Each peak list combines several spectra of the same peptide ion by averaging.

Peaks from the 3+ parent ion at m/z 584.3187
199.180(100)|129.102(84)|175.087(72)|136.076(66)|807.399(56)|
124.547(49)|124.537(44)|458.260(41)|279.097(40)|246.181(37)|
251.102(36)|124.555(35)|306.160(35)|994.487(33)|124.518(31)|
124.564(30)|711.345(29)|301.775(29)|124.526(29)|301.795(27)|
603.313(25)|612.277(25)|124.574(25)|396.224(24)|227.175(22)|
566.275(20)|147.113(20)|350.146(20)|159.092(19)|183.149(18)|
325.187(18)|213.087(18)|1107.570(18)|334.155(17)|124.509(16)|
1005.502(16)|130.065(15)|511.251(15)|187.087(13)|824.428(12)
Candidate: ILDYIKPDYVHVLY [low]
Assignments: y8+ 1005.502, b2+ 227.175, a2+ 199.180, imm(Y) 136.076

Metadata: The biological source of the sample is Escherichia coli. Spectra were acquired by HCD fragmentation.